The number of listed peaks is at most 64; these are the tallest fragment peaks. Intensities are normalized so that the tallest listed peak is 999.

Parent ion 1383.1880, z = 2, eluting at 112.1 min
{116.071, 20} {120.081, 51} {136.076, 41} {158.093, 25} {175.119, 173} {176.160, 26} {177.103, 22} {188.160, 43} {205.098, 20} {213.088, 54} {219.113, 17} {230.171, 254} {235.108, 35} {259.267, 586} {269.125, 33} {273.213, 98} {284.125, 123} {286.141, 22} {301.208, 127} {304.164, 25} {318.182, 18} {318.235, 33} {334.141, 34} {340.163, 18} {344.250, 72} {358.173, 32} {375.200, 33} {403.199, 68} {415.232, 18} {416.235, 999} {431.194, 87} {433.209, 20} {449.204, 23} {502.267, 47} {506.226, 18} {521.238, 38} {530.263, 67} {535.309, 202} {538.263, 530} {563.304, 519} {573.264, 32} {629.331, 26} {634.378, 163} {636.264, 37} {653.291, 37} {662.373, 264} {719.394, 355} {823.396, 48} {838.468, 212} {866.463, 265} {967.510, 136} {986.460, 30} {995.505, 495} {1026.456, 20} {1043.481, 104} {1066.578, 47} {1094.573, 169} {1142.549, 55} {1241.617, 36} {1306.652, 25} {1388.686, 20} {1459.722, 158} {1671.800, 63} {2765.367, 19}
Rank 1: [TMT6plex]-ADFVGFEVPDAFVVGYGLDYAER
Match confidence: near certain
Modified residues: a TMT 6/10/11-plex tag on the N-terminus
Theoretical neutral mass: 2764.3587 Da
Precursor error: +1.0 ppm
Bond coverage: 20 of 22
Taxon: Bacillus subtilis
Fragment matches: 120.081 immonium F | 136.076 immonium Y | 158.093 y1-NH3+ | 175.119 y1+ | 177.103 GF-CO internal | 205.098 GF internal | 213.088 PD internal | 219.113 AF internal | 230.171 intact tag | 235.108 YA internal | 273.213 a1+ | 284.125 PDA internal | 286.141 GLD internal | 301.208 b1+ | 304.164 y2+ | 318.182 AFV internal | 334.141 GFE internal | 358.173 y3-NH3+ | 375.200 y3+ | 416.235 b2+ | 431.194 PDAF internal | 433.209 VGFE internal | 449.204 YGLD internal | 521.238 y4-NH3+ | 530.263 PDAFV internal | 535.309 a3+ | 538.263 y4+ | 563.304 b3+ | 629.331 PDAFVV internal | 634.378 a4+ | 636.264 y5-NH3+ | 653.291 y5+ | 662.373 b4+ | 719.394 b5+ | 823.396 y7+ | 838.468 a6+ | 866.463 b6+ | 967.510 a7+ | 986.460 y8+ | 995.505 b7+ | 1026.456 y9-NH3+ | 1043.481 y9+ | 1066.578 a8+ | 1094.573 b8+ | 1142.549 y10+ | 1241.617 y11+ | 1306.652 b10+ | 1388.686 y12+ | 1459.722 y13+ | 1671.800 y15+ | 2765.367 p+

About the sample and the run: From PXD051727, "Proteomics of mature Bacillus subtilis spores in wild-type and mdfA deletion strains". The sample derives from Bacillus subtilis PY79. Experimental condition: strain: PY79; material: mature spores; extract: high pH reversed-phase peptide fraction; fraction: 4. The proteins underwent trypsin digestion. MS/MS acquired on Orbitrap Fusion.